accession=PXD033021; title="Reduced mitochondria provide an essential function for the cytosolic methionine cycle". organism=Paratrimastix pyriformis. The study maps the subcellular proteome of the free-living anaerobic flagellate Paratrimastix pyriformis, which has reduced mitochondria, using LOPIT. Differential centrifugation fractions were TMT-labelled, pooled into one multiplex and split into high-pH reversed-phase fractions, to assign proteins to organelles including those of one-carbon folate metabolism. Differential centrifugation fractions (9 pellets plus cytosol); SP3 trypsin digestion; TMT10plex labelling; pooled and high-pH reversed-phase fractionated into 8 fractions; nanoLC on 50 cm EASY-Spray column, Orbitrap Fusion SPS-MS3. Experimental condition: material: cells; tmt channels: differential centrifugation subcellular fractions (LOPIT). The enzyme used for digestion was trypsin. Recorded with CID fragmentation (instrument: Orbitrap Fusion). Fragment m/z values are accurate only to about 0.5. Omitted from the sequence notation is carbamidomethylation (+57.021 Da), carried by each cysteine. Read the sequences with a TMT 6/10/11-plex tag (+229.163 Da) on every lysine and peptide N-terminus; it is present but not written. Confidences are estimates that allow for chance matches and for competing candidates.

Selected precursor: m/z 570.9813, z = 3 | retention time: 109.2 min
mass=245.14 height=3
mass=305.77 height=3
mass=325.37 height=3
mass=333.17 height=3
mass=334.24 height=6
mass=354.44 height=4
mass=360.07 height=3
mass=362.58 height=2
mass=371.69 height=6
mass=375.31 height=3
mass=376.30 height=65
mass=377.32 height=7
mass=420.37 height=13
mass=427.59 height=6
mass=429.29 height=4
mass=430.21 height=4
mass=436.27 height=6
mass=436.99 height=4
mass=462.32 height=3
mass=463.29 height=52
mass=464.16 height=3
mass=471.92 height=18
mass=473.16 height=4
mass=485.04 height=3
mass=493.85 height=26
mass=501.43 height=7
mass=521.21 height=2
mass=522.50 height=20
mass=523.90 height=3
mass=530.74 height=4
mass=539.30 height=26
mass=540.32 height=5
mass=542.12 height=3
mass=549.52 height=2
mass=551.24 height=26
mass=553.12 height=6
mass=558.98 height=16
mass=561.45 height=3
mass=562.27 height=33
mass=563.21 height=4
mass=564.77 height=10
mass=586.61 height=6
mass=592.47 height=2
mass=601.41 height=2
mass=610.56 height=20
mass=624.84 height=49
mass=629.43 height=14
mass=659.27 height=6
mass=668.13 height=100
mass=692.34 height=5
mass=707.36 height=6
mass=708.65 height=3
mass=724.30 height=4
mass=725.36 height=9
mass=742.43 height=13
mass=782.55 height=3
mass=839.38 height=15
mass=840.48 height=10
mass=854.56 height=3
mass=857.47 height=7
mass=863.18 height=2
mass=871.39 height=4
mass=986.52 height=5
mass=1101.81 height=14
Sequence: SIAQLDEDFSK (high, 99%)
Elemental formula: C70[13C]8H125N15[15N]2O25; Theoretical neutral mass: 1709.9242 Da; Error: -1.2 ppm; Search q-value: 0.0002; Organism: Paratrimastix pyriformis; Order not fixed by the main ion series: S1-I2
Fragment ions:
y1: 376.30
y1 M+1: 377.32
b6-H2O++: 420.37
b6++: 429.29
b2: 430.21
y2: 463.29
y2 M+1: 464.16
b7++: 493.85
b3: 501.43
b8++: 551.24
y3-H2O: 592.47
y3: 610.56
b9++: 624.84
b4: 629.43
b10++: 668.13
y4: 725.36
b5: 742.43
b6-H2O: 839.38
b6-H2O M+1: 840.48
y5: 854.56
b6: 857.47
b7: 986.52
b8: 1101.81